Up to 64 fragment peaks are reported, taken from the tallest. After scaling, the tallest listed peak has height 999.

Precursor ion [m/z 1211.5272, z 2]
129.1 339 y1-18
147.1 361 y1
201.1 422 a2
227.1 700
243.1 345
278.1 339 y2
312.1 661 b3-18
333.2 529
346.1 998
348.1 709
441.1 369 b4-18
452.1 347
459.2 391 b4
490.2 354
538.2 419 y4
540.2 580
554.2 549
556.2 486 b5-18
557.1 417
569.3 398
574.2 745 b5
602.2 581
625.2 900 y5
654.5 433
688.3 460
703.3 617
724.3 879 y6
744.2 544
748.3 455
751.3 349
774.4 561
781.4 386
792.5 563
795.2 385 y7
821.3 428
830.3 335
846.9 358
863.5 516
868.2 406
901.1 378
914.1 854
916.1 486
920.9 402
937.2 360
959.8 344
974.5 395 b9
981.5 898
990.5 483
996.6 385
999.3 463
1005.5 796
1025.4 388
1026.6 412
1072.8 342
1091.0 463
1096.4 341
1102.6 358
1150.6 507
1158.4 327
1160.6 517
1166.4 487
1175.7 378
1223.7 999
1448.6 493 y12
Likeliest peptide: EVTEDLDGDYQFNTAVSEMMK (near certain, 99%)
Chemical formula: C102H156N24O40S2; Calculated monoisotopic mass: 2421.0352 Da; Share of listed intensity explained: 24%; Bond coverage: 9 of 20; Protein's organism: Trichodesmium erythraeum; Measured neutral mass: 2421.040 Da; Order not shown by the fragments: E1-E4, L6-D9, Y10-T14, E18-M19

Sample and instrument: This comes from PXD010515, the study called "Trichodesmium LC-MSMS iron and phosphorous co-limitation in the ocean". The material is from Trichodesmium erythraeum IMS101. Conditions of this sample: strain: IMS101. enzyme=trypsin. The spectra were recorded on Orbitrap Fusion. Fragment m/z values are accurate only to about 0.5.